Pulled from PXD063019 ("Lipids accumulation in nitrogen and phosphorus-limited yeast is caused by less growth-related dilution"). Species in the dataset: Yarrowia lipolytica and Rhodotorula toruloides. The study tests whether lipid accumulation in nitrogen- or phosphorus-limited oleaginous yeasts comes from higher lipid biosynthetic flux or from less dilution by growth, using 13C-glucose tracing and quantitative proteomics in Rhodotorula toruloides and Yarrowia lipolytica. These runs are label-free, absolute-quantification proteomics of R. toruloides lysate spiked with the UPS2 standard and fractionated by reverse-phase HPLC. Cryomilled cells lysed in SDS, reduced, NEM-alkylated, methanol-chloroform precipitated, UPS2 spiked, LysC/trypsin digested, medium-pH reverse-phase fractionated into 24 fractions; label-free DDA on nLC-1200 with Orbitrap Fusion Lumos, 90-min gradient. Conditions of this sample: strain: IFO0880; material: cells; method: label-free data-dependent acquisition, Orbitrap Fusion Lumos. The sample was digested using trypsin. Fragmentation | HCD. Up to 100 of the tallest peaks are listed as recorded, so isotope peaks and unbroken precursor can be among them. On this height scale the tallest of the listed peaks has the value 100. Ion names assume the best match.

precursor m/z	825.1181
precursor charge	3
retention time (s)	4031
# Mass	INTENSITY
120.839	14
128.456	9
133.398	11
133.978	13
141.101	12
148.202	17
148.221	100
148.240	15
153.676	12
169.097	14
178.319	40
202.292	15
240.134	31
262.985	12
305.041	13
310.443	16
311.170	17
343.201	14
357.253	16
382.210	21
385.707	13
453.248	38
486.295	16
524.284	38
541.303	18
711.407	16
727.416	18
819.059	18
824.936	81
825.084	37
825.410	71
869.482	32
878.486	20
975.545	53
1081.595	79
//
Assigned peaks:
  1081.595 y11
  975.545 y21^2
  453.248 b6
  524.284 b7
  869.482 y19-H2O^2
  240.134 b3
  382.210 b5
  878.486 y19^2
  541.303 y11^2
  311.170 b4
  357.253 y3
  486.295 y4
  169.097 int. AP
ID: AAPAAAAPPPPAPVAAAPAAAVADEPLK (prob. 90%)
Modifications: none | Formula: C113H181N29O33 | Calculated monoisotopic mass: 2472.3377 Da | Explained intensity: 41% | Backbone bonds with an ion: 9 of 27 | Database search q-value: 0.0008 | Protein: Fatty acid synthase subunit alpha (FGENESH: predicted gene_1.360, A0A0K3C4G6) | Taxon: Rhodotorula toruloides | Observed mass: 2472.332 Da